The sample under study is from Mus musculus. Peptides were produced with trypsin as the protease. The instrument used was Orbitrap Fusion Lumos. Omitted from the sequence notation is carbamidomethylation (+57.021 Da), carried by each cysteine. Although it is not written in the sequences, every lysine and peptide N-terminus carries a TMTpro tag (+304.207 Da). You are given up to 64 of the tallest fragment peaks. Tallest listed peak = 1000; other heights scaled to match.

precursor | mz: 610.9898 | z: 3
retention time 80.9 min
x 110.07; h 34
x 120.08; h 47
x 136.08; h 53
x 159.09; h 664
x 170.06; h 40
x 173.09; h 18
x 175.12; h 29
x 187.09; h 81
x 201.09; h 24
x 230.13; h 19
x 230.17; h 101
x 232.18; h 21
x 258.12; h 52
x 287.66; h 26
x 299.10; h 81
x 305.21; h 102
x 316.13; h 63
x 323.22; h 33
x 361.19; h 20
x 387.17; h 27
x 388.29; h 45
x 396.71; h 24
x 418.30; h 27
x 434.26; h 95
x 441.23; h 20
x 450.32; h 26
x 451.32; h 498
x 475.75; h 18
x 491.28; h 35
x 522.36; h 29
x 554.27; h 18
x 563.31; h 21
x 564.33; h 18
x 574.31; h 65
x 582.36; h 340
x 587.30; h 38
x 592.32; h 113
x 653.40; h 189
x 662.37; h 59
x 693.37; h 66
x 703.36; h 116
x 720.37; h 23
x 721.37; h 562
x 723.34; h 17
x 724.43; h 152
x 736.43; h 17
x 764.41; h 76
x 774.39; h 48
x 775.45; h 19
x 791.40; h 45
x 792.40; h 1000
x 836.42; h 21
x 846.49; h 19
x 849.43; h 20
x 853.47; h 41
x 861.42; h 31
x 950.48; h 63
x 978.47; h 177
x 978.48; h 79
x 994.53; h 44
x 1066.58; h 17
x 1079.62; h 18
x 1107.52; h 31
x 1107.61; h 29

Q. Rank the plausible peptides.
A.
1. EGTEAWEAAMK (prob. 0.99)

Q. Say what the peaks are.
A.
451.32 → y1+
582.36 → y2+
653.40 → y3+
724.43 → y4+
853.47 → y5+
434.26 → b1+
491.28 → b2+
592.32 → b3+
721.37 → b4+
792.40 → b5+
978.48 → b6+
1107.52 → b7+
574.31 → b3-H2O+
703.36 → b4-H2O+
774.39 → b5-H2O+
564.33 → a3+
693.37 → a4+
764.41 → a5+
950.48 → a6+
173.09 → int EA-CO
201.09 → int EA
230.13 → int AW-CO
258.12 → int AW
316.13 → int WE
387.17 → int EAW
159.09 → Imm-W
305.21 → cleaved tag

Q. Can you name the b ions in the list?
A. b1, b2, b3, b4, b5, b6 and b7.

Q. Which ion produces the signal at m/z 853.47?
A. m/z 853.47 corresponds to y5+, i.e. the last 5 residues (EAAMK), charge 1+.

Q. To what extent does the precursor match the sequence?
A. Expected m/z 610.9899; deviation -0.2 ppm.

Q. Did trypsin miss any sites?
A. None were missed.